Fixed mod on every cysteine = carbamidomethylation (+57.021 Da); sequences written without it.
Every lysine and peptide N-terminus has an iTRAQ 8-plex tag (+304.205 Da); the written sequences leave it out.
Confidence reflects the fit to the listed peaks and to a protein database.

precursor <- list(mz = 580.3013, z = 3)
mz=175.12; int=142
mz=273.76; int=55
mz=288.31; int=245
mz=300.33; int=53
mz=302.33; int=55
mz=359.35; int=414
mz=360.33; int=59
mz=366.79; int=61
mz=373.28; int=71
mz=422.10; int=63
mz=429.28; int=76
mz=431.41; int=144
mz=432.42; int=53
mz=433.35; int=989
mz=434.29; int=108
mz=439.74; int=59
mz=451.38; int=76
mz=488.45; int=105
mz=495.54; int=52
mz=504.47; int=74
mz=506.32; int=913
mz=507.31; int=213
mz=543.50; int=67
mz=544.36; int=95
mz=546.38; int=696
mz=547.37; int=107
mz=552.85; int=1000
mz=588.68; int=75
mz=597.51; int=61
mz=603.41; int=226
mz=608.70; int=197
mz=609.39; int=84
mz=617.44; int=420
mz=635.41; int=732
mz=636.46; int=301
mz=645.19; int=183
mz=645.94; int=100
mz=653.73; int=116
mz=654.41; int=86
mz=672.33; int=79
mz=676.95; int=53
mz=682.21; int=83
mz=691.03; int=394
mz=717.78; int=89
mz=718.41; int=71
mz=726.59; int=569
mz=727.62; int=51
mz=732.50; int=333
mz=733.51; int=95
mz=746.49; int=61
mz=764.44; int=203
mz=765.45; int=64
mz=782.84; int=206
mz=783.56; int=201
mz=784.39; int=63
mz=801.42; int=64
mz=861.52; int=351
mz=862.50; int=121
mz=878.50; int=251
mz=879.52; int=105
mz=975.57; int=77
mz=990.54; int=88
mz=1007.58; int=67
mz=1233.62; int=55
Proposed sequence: QLGEENEEFALR, 0.99
Modified residues: only the fixed ones
Error: -1.1 ppm
Matched intensity: 81%
Backbone bonds with an ion: 11 of 11
Measured neutral mass: 1737.882 Da
Order not shown by the fragments: none
Fragment assignments:
mz=175.12; int=142; ion=y1
mz=273.76; int=55; ion=?
mz=288.31; int=245; ion=y2
mz=300.33; int=53; ion=?
mz=302.33; int=55; ion=?
mz=359.35; int=414; ion=y3
mz=360.33; int=59; ion=y3 isotope
mz=366.79; int=61; ion=?
mz=373.28; int=71; ion=?
mz=422.10; int=63; ion=?
mz=429.28; int=76; ion=?
mz=431.41; int=144; ion=?
mz=432.42; int=53; ion=?
mz=433.35; int=989; ion=b1
mz=434.29; int=108; ion=b1 isotope
mz=439.74; int=59; ion=y7++
mz=451.38; int=76; ion=?
mz=488.45; int=105; ion=b6++
mz=495.54; int=52; ion=?
mz=504.47; int=74; ion=y8++
mz=506.32; int=913; ion=y4
mz=507.31; int=213; ion=y4 isotope
mz=543.50; int=67; ion=?
mz=544.36; int=95; ion=?
mz=546.38; int=696; ion=b2
mz=547.37; int=107; ion=b2 isotope
mz=552.85; int=1000; ion=b7++
mz=588.68; int=75; ion=?
mz=597.51; int=61; ion=y10++
mz=603.41; int=226; ion=b3
mz=608.70; int=197; ion=?
mz=609.39; int=84; ion=?
mz=617.44; int=420; ion=b8++
mz=635.41; int=732; ion=y5
mz=636.46; int=301; ion=y5 isotope
mz=645.19; int=183; ion=?
mz=645.94; int=100; ion=?
mz=653.73; int=116; ion=y11++
mz=654.41; int=86; ion=?
mz=672.33; int=79; ion=?
mz=676.95; int=53; ion=?
mz=682.21; int=83; ion=?
mz=691.03; int=394; ion=b9++
mz=717.78; int=89; ion=?
mz=718.41; int=71; ion=?
mz=726.59; int=569; ion=b10++
mz=727.62; int=51; ion=?
mz=732.50; int=333; ion=b4
mz=733.51; int=95; ion=b4 isotope
mz=746.49; int=61; ion=y6-H2O
mz=764.44; int=203; ion=y6
mz=765.45; int=64; ion=y6 isotope
mz=782.84; int=206; ion=b11++
mz=783.56; int=201; ion=?
mz=784.39; int=63; ion=?
mz=801.42; int=64; ion=?
mz=861.52; int=351; ion=b5
mz=862.50; int=121; ion=b5 isotope
mz=878.50; int=251; ion=y7
mz=879.52; int=105; ion=y7 isotope
mz=975.57; int=77; ion=b6
mz=990.54; int=88; ion=y8-NH3
mz=1007.58; int=67; ion=y8
mz=1233.62; int=55; ion=b8

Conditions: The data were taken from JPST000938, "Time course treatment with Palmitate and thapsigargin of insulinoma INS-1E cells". This sample is of Rattus rattus origin. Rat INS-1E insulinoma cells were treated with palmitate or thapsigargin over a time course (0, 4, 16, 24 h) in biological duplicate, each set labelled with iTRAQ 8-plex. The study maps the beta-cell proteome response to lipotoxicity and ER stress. Sample conditions: material: INS-1E insulinoma cells; strain: INS-1E. Peptides were produced with trypsin as the protease. MS/MS on LTQ Orbitrap Velos, fragmentation by CID. MS2 resolution: low (0.5 m/z tolerance).